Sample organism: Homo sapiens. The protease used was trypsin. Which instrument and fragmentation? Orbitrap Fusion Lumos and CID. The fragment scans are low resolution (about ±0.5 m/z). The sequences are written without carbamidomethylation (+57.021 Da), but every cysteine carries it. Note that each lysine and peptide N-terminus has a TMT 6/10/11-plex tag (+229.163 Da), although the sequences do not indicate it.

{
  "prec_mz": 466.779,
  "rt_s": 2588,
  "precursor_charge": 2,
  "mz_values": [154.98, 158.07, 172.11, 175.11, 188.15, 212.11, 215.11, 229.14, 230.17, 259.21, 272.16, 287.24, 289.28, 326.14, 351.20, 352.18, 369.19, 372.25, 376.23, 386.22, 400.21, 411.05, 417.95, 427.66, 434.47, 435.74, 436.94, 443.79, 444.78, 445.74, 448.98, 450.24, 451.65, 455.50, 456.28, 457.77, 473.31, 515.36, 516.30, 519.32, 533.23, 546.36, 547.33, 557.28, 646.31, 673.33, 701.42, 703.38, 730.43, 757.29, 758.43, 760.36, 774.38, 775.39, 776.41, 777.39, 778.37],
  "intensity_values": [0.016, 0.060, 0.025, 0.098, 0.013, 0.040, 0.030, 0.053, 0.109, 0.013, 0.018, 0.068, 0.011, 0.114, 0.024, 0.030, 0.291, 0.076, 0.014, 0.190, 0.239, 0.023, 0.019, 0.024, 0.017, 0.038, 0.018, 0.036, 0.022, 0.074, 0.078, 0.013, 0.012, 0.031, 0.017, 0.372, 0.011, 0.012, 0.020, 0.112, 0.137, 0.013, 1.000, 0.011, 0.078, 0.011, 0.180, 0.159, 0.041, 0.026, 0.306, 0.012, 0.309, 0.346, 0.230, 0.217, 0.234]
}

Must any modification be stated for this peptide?
No reportable modification.

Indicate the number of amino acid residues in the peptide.
The peptide is 7 residues long.

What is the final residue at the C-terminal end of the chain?
Arginine, written R.

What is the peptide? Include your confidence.
GLFPGGR
Confidence: 99%

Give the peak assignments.
158.07 (y1-NH3+); 175.11 (y1+); 215.11 (y2-NH3+); 287.24 (b1+); 369.19 (y4-NH3+); 372.25 (a2+); 386.22 (y4+); 400.21 (b2+); 457.77 (parent-H2O++); 519.32 (a3+); 533.23 (y5+); 547.33 (b3+); 646.31 (y6+); 701.42 (b5+); 730.43 (a6+); 758.43 (b6+)

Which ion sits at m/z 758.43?
mz=758.43; ion=b6+; description=the first 6 residues (GLFPGG), charge 1+

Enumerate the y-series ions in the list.
y1, y4, y5 and y6.

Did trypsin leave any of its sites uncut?
Missed cleavages: none.